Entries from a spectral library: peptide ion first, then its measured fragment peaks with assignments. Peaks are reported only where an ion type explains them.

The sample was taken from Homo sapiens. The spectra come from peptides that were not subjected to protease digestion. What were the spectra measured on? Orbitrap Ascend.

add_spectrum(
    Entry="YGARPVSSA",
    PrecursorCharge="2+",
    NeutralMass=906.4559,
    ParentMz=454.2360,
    msms=[(129.066, 35, "internal-GA"), (136.076, 713, "Imm-Y"), (157.061, 17, "internal-SS-H2O"), (159.077, 52, "y(2)-H2O"), (169.134, 56, "internal-PV-CO"), (175.071, 82, "internal-SS"), (177.087, 311, "y(2)"), (193.097, 51, "a(2)"), (197.129, 25, "internal-PV"), (221.092, 101, "b(2)"), (246.108, 45, "y(3)-H2O"), (264.119, 39, "y(3)"), (284.161, 16, "internal-PVS"), (285.167, 44, "internal-GAR"), (420.235, 17, "a(4)"), (431.203, 23, "b(4)-NH3"), (448.231, 179, "b(4)"), (460.241, 39, "y(5)"), (545.282, 78, "b(5)"), (598.333, 15, "y(6)-H2O"), (616.356, 525, "a(6)"), (644.352, 488, "b(6)"), (669.367, 25, "y(7)-H2O"), (687.379, 316, "y(7)"), (703.390, 230, "a(7)"), (713.374, 494, "b(7)-H2O"), (726.391, 101, "y(8)-H2O"), (731.384, 612, "b(7)"), (744.400, 1000, "y(8)"), (790.422, 150, "a(8)"), (800.406, 201, "b(8)-H2O"), (818.416, 327, "b(8)")]
)
How sure: firm

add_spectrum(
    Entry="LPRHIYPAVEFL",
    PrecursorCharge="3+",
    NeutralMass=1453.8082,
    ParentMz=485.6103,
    msms=[(120.081, 639, "Imm-F"), (132.102, 150, "y(1)"), (136.076, 55, "Imm-Y"), (141.102, 52, "internal-PA-CO"), (169.097, 63, "internal-PA"), (229.118, 34, "internal-VE"), (268.166, 83, "internal-PAV"), (279.171, 160, "y(2)"), (332.160, 17, "internal-YPA"), (397.208, 136, "internal-PAVE"), (504.303, 64, "b(4)"), (589.394, 37, "a(5)"), (617.388, 148, "b(5)"), (667.367, 45, "internal-PRHIY"), (752.454, 150, "a(6)"), (764.423, 22, "internal-PRHIYP"), (780.452, 864, "b(6)"), (877.505, 238, "b(7)"), (920.547, 121, "a(8)"), (948.543, 1000, "b(8)"), (1019.617, 215, "a(9)"), (1047.614, 524, "b(9)"), (1148.654, 77, "a(10)"), (1176.649, 726, "b(10)"), (1324.716, 29, "y(11)-NH3")]
)
How sure: firm

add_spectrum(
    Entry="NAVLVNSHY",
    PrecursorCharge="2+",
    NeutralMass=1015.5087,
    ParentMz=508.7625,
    msms=[(110.071, 163, "Imm-H"), (136.076, 507, "Imm-Y"), (182.081, 98, "y(1)"), (285.155, 165, "b(3)"), (319.139, 95, "y(2)"), (602.256, 1000, "y(5)-NH3"), (619.285, 161, "y(5)"), (732.366, 434, "y(6)"), (831.437, 159, "y(7)")]
)
How sure: firm